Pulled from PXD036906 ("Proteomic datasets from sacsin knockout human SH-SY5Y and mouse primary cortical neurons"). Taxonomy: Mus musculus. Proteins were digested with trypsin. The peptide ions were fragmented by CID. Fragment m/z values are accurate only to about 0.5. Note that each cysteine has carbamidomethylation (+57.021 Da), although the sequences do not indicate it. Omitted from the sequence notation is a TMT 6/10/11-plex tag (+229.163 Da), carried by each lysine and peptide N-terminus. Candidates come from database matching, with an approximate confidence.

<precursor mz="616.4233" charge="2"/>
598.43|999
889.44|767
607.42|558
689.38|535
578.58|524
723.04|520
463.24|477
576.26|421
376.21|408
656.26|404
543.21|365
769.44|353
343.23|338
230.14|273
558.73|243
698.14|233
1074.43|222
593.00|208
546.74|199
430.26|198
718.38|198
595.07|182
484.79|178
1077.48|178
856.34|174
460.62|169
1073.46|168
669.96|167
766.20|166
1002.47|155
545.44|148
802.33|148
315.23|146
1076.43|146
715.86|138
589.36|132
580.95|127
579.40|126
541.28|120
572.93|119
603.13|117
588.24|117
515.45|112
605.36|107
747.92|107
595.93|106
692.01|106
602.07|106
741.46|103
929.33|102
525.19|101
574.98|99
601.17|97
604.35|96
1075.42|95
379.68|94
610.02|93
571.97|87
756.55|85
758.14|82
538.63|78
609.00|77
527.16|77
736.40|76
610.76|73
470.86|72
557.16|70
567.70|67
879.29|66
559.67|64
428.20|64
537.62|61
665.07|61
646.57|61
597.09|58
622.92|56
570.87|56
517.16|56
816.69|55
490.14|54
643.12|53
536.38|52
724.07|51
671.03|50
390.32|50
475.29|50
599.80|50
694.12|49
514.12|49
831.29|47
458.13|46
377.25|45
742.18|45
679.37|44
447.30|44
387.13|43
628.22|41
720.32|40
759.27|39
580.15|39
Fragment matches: y1 at 376.21, y2 at 463.24, y3 at 576.26, y4 at 689.38, y5 at 802.33, y6 at 889.44, b1 at 343.23, b2 at 430.26, b3 at 543.21, b4 at 656.26, b5 at 769.44, b6 at 856.34, b3-H2O at 525.19, a1 at 315.23, precursor-H2O²⁺ at 607.42, y1 M+1 at 377.25
Best hit: ISILLSK
Posterior probability: 80%
Next best: LSILLSK, probability 15%
Precursor neutral mass: 1230.832 Da